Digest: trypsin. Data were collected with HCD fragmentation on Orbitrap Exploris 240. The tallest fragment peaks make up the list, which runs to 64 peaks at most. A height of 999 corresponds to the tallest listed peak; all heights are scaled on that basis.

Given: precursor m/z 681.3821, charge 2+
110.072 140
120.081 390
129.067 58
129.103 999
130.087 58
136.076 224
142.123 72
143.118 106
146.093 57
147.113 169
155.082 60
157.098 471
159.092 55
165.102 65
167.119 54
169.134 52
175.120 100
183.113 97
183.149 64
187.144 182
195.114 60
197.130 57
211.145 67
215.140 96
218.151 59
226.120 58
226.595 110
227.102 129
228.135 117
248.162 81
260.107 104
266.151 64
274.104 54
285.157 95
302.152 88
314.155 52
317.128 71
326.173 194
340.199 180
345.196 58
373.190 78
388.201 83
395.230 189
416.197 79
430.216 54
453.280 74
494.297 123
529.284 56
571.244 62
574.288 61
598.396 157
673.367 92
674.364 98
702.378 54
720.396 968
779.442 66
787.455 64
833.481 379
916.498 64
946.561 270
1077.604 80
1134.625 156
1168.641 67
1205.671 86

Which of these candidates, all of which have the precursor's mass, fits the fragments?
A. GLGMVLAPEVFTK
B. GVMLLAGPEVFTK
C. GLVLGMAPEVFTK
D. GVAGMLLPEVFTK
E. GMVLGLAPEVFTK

Final answer: D, GVAGMLLPEVFTK.

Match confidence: 99%
Ion assignments:
* 120.081 = imm F
* 129.067 = internal AG
* 129.103 = a2
* 130.087 = y1-17
* 147.113 = y1
* 157.098 = b2
* 183.149 = internal LP-28
* 211.145 = internal LP
* 227.102 = internal PE
* 228.135 = b3
* 248.162 = y2
* 260.107 = internal AGM
* 285.157 = b4
* 302.152 = internal GML
* 326.173 = internal PEV
* 373.190 = internal AGML
* 388.201 = a5
* 395.230 = y3
* 416.197 = b5
* 494.297 = y4
* 529.284 = b6
* 574.288 = internal PEVFT
* 702.378 = y6-18
* 720.396 = y6
* 833.481 = y7
* 946.561 = y8
* 1077.604 = y9
* 1134.625 = y10
* 1205.671 = y11